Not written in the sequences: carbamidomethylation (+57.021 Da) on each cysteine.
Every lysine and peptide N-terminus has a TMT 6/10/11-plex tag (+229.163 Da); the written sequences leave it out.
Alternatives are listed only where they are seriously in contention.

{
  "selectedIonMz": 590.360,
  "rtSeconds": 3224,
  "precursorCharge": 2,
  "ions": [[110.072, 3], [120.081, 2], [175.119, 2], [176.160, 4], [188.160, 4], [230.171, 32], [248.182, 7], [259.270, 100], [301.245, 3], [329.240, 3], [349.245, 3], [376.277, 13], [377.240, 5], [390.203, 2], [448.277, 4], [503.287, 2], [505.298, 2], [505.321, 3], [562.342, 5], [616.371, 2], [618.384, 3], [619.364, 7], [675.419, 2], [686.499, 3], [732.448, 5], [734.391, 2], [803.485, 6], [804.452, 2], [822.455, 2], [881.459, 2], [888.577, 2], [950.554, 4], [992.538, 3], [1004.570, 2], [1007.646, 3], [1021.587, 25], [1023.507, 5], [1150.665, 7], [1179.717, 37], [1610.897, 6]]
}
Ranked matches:
#1 FAGLGEK: confident
Explained intensity: 37%
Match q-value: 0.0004
Species: Bacillus subtilis
Neutral mass: 1178.705 Da
Interpreted peaks: p = 1179.717, tag ion = 230.171, y1 = 376.277, y6 = 803.485, y5 = 732.448, y3 = 562.342, b1 = 377.240, b2 = 448.277, a1 = 349.245, y2 = 505.321, b4 = 618.384, b6 = 804.452, b3 = 505.298, imm. F = 120.081

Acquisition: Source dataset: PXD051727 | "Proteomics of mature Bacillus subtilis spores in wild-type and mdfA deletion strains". The sample is from Bacillus subtilis PY79. Experimental condition: strain: PY79; material: mature spores; extract: high pH reversed-phase peptide fraction; fraction: 6. The proteins had been digested by trypsin. The peptides were measured on Orbitrap Fusion.